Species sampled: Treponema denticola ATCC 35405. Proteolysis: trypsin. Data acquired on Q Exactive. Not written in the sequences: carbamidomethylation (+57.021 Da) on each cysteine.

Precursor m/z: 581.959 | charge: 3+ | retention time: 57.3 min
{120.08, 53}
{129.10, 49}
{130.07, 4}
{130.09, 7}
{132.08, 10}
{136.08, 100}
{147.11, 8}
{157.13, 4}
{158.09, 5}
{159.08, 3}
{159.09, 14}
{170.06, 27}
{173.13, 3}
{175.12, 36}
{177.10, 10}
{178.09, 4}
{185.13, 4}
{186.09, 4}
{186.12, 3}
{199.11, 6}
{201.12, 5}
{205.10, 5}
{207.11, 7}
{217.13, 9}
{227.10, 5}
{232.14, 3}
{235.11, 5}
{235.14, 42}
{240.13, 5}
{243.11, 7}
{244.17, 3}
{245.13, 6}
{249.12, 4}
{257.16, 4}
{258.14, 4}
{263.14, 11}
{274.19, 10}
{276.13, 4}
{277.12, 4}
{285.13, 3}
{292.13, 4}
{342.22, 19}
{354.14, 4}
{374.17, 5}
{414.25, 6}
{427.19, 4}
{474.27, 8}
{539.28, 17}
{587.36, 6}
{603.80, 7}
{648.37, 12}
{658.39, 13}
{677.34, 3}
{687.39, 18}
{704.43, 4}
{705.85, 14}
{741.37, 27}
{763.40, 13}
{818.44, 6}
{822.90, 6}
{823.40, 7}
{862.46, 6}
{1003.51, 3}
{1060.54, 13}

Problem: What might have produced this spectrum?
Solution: VYAGFEGGQMPLYRR
Match confidence: high, 99%

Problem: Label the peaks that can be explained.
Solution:
120.08,imm(F)
136.08,imm(Y)
158.09,y1-NH3
175.12,y1
177.10,GF-CO internal
186.09,GQ internal
205.10,GF internal
207.11,YA-CO internal
235.11,YA internal
235.14,a2
243.11,GGQ internal
245.13,b2-H2O
249.12,FE-CO internal
263.14,b2
276.13,AGF internal
277.12,FE internal
292.13,YAG internal
539.28,y9²⁺
603.80,y10²⁺
677.34,y11²⁺
687.39,y5-NH3
704.43,y5
705.85,y12²⁺
741.37,y13²⁺
818.44,y6-NH3
822.90,y14²⁺
823.40,y14²⁺+i
1003.51,y8-NH3
1060.54,y9-NH3